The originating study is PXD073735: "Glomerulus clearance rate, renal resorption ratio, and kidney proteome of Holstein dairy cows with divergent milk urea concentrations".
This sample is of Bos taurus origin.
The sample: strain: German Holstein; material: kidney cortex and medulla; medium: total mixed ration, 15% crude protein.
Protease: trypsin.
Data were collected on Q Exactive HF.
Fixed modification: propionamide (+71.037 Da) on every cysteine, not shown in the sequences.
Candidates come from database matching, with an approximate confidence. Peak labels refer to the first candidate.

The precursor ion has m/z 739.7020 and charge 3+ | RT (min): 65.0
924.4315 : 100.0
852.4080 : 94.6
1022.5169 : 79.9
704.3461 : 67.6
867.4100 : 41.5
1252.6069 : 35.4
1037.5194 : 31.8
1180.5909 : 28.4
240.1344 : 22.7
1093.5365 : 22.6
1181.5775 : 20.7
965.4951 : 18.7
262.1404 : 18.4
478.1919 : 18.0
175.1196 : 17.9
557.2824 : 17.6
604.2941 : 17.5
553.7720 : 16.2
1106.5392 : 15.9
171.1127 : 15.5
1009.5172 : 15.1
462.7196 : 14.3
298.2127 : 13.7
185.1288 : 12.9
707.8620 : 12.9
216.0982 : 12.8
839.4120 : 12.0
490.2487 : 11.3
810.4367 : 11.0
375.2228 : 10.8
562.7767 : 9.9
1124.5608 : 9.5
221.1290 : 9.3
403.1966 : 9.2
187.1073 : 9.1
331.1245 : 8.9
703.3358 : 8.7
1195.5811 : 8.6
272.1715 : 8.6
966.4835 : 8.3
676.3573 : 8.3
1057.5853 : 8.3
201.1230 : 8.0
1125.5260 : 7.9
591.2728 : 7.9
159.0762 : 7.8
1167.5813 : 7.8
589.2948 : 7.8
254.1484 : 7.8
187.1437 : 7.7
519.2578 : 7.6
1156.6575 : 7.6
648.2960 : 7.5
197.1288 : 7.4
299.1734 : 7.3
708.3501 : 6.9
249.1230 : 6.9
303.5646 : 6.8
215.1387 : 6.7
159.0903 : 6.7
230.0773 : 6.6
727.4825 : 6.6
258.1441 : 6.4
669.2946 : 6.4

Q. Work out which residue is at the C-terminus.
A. Residue: lysine (K).

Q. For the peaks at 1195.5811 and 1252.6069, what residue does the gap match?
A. The interval measures 57.0258 and matches glycine (G), residue mass 57.0215.

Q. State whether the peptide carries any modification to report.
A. No, there is none to report.

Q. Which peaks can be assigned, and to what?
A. 262.14 y2, 375.22 y3, 490.25 y4, 604.29 y5, 852.41 y7, 965.50 y8, 1022.52 y9, 1180.59 y11, 557.28 b5, 704.35 b6, 867.41 b7, 924.43 b8, 462.72 b8 2+, 1037.52 b9, 519.26 b9 2+, 1124.56 b10, 562.78 b10 2+, 1195.58 b11, 1252.61 b12, 1106.54 b10-H2O, 553.77 b10-H2O 2+, 589.29 b11-H2O 2+, 839.41 a7, 1009.52 a9, 159.08 int(SA), 171.11 int(GL), 201.12 int(LS), 216.10 int(NT), 221.13 int(TF-CO), 230.08 int(ND), 240.13 int(GLS-H2O), 249.12 int(TF), 258.14 int(GLS), 331.12 int(TND), 478.19 int(FTND)

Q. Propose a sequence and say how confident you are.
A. RANNTFYGLSAGIFTNDIDK (confidence 0.99)

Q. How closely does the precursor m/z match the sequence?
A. The deviation from the calculated m/z of 739.7027 is -0.9 ppm.

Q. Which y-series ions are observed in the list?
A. y2, y3, y4, y5, y7, y8, y9 and y11.

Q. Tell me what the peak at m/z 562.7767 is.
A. For m/z 562.7767, the assignment is b10 2+: the first 10 residues (RANNTFYGLS), charge 2+.